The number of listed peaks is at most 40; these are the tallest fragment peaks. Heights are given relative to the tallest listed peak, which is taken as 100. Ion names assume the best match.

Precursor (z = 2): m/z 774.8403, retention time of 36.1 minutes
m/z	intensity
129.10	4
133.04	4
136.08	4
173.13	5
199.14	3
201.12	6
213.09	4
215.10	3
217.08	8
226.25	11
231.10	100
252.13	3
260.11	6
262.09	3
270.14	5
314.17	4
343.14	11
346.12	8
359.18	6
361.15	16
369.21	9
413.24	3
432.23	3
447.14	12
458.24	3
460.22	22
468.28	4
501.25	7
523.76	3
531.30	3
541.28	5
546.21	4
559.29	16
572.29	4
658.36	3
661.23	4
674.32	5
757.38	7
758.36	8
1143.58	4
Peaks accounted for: 231.10 is y2, 346.12 is y3, 201.12 is b2, 361.15 is b3, 460.22 is b4, 559.29 is b5, 658.36 is b6, 213.09 is y2-H2O, 343.14 is b3-H2O, 541.28 is b5-H2O, 173.13 is a2, 432.23 is a4, 531.30 is a5, 199.14 is VV internal, 215.10 is VD internal, 217.08 is SE internal, 260.11 is C[Carbamidomethyl]V internal, 262.09 is TC[Carbamidomethyl] internal, 314.17 is VVD internal, 359.18 is C[Carbamidomethyl]VV internal, 413.24 is VVVD internal, 447.14 is SEDD internal, 458.24 is C[Carbamidomethyl]VVV internal, 133.04 is C(cam) immonium
Likeliest peptide: VTC[Carbamidomethyl]VVVDVSEDDPD 99%
Modifications: carbamidomethylation on C3
Precursor mass error: -0.0 ppm
Explained intensity: 75%
Cleavages seen: 7 of 13
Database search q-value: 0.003
Specificity: one end was not made by the enzyme
Residues the ladder does not order: V1-T2, D7-D11, P13-D14

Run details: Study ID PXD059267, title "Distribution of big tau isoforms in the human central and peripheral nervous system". The sample analysed here came from Homo sapiens. Sample details: material: spinal cord. Proteolytic enzyme: trypsin. Data were collected with HCD fragmentation on Orbitrap Exploris 480.